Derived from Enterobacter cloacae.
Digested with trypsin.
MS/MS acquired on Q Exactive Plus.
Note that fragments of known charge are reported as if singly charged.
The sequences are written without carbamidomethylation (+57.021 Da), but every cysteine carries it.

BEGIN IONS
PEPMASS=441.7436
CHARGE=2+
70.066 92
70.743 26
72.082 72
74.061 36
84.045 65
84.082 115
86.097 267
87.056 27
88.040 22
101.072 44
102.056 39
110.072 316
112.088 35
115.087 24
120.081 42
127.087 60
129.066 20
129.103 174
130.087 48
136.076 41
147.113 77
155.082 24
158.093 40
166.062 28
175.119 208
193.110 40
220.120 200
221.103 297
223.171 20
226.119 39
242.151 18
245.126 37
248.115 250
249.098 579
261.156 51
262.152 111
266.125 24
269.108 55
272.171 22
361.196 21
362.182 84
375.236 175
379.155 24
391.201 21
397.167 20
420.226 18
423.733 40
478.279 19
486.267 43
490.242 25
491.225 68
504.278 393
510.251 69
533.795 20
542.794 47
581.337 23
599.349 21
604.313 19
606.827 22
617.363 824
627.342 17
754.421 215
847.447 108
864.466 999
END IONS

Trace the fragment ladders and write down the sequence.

Precursor at m/z 441.7436 and 2+, hence neutral mass 881.473 Da.

The y series goes from the C-terminus, and its starting value is water plus a proton (19.018):
y1 175.119: +156.101 = R
y2 262.152: +87.033 = S
y3 375.236: +113.084 = L/I
y4 504.278: +129.042 = E
y5 617.363: +113.085 = L/I
y6 754.421: +137.058 = H
From the final y ion to the full peptide (MH+): 128.06 = Q

The peptide in the match is QHLELSR, at 881.472 Da by calculation. Note that the steps do not separate L from I.

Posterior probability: 0.99
Assigned peaks:
175.119,y1+
262.152,y2+
375.236,y3+
504.278,y4+
617.363,y5+
754.421,y6+
266.125,b2+
158.093,y1-NH3+
245.126,y2-NH3+
486.267,y4-H2O+
599.349,y5-H2O+
248.115,b2-H2O+
249.098,b2-NH3+
361.196,b3-H2O+
362.182,b3-NH3+
490.242,b4-H2O+
491.225,b4-NH3+
604.313,b5-NH3+
101.072,a1+
84.045,imm(E-H2O)
86.097,imm(L/I)
102.056,imm(E)
110.072,imm(H)
112.088,imm(R-NH3)